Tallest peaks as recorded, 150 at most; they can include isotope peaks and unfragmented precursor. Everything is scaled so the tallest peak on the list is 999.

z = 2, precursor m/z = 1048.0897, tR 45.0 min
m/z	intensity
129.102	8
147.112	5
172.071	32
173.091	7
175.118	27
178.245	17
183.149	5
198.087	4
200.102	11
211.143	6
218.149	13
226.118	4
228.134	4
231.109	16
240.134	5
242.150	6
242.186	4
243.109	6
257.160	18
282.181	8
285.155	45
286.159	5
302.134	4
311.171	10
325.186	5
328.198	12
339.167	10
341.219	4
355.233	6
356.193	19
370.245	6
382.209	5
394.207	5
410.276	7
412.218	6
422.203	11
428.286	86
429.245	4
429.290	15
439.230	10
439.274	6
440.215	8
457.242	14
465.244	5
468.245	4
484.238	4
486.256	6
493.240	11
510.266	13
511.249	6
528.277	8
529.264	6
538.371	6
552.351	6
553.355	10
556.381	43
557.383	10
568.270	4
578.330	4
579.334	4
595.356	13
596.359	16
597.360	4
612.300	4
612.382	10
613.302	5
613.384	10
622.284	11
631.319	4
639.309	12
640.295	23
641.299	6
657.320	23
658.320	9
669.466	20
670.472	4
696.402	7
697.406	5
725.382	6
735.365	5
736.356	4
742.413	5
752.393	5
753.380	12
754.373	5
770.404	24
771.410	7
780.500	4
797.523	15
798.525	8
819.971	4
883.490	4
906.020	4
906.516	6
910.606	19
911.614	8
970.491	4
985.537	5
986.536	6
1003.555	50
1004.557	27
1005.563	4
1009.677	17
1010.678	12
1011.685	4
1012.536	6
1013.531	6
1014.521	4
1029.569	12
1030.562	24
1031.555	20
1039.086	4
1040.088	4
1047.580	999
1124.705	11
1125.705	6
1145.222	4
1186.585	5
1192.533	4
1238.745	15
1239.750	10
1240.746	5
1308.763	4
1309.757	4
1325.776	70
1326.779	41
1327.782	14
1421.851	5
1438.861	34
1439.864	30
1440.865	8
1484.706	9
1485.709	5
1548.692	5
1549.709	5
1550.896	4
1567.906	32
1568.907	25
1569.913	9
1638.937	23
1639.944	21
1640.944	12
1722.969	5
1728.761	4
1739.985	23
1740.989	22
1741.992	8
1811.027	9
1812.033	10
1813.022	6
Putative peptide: GNIATAEISNDVLQLKPLAK (99%)
Elemental formula: C92H159N25O30
Calculated monoisotopic mass: 2094.1685 Da
Explained intensity: 43%
Backbone bonds with an ion: 17 of 19
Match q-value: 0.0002
Neutral mass: 2094.165 Da
Cleavage: one end was not made by the enzyme
Matched peaks: 147.112 = y1, 218.149 = y2, 428.286 = y4, 556.381 = y5, 669.466 = y6, 797.523 = y7, 910.606 = y8, 1009.677 = y9, 1124.705 = y10, 1238.745 = y11, 1325.776 = y12, 1438.861 = y13, 1567.906 = y14, 1638.937 = y15, 819.971 = y15++, 1739.985 = y16, 1811.027 = y17, 906.020 = y17++, 172.071 = b2, 285.155 = b3, 356.193 = b4, 457.242 = b5, 528.277 = b6, 657.320 = b7, 770.404 = b8, 129.102 = y1-H2O, 410.276 = y4-H2O, 780.500 = y7-NH3, 1722.969 = y16-NH3, 339.167 = b4-NH3, 439.230 = b5-H2O, 440.215 = b5-NH3, 510.266 = b6-H2O, 511.249 = b6-NH3, 639.309 = b7-H2O, 640.295 = b7-NH3, 752.393 = b8-H2O, 753.380 = b8-NH3, 257.160 = a3, 328.198 = a4, 429.245 = a5, 742.413 = a8, 1039.086 = p-H2O++, 173.091 = int. AT, 183.149 = int. PL-CO, 211.143 = int. PL, 228.134 = int. NI, 242.150 = int. LQ, 242.186 = int. LK, 282.181 = int. PLA, 302.134 = int. TAE, 341.219 = int. VLQ, 355.233 = int. LQL, 370.245 = int. QLK, 286.159 = b3 iso1, 429.290 = y4 iso1, 557.383 = y5 iso1, 641.299 = b7-NH3 iso1, 658.320 = b7 iso1, 670.472 = y6 iso1, 771.410 = b8 iso1, 798.525 = y7 iso1, 906.516 = y17++ iso1, 911.614 = y8 iso1, 1010.678 = y9 iso1, 1011.685 = y9 iso2, 1125.705 = y10 iso1, 1239.750 = y11 iso1, 1240.746 = y11 iso2, 1326.779 = y12 iso1, 1327.782 = y12 iso2, 1439.864 = y13 iso1, 1440.865 = y13 iso2, 1568.907 = y14 iso1, 1569.913 = y14 iso2, 1639.944 = y15 iso1, 1640.944 = y15 iso2, 1740.989 = y16 iso1, 1741.992 = y16 iso2, 1812.033 = y17 iso1, 1813.022 = y17 iso2

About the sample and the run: The origin of the sample is Prevotella intermedia ATCC 25611 = DSM 20706. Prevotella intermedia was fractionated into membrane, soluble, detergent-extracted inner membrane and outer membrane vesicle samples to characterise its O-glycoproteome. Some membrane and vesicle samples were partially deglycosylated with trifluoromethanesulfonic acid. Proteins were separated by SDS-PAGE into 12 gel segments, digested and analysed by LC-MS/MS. Conditions of this sample: strain: ATCC 25611. The protease here was trypsin. Data were collected on Orbitrap Fusion Lumos.